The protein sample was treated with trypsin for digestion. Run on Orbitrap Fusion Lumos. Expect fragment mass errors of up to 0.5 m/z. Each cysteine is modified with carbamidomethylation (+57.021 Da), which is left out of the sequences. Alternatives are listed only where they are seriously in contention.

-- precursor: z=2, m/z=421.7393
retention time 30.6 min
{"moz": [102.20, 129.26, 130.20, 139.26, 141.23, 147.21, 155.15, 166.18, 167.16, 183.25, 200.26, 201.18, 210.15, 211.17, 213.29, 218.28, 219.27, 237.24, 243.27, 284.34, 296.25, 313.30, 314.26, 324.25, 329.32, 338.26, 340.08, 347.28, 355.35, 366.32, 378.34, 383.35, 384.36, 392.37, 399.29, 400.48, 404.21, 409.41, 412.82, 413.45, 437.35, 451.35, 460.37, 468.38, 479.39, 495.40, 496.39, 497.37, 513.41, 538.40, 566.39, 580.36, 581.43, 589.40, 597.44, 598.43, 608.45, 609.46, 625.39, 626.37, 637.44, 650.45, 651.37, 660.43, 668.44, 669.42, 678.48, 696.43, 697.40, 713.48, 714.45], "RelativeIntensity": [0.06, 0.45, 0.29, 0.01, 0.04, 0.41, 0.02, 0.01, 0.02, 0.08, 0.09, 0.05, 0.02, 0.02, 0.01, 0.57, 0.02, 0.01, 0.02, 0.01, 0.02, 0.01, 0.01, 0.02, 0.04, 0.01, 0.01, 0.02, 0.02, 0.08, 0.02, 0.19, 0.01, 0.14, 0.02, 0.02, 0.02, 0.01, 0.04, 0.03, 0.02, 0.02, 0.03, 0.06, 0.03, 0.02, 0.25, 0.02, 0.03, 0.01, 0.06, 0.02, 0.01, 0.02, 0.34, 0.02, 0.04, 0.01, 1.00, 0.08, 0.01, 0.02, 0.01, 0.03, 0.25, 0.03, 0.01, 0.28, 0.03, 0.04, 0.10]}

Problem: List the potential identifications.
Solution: [Delta:H(2)C(2)]-RAELEAK
Posterior probability: 90%

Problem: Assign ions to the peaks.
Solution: 625.39: b5; 218.28: y2; 129.26: y1-H2O; 147.21: y1; 597.44: a5; 696.43: b6; 496.39: b4; 668.44: a6; 383.35: b3; 200.26: y2-H2O; 183.25: b1; 626.37: b5 13C; 366.32: b3-NH3; 468.38: a4; 412.82: precursor-H2O++; 329.32: y3-H2O; 608.45: b5-NH3; 660.43: y6; 460.37: y4; 479.39: b4-NH3; 697.40: b6 13C; 355.35: a3; 497.37: b4 13C; 384.36: b3 13C; 609.46: b5-NH3 13C

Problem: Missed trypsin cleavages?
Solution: Missed cleavages: 1; C-terminal to R1.

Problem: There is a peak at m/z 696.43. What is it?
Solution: Identity of m/z 696.43: b6 - the first 6 residues (RAELEA), charge 1+.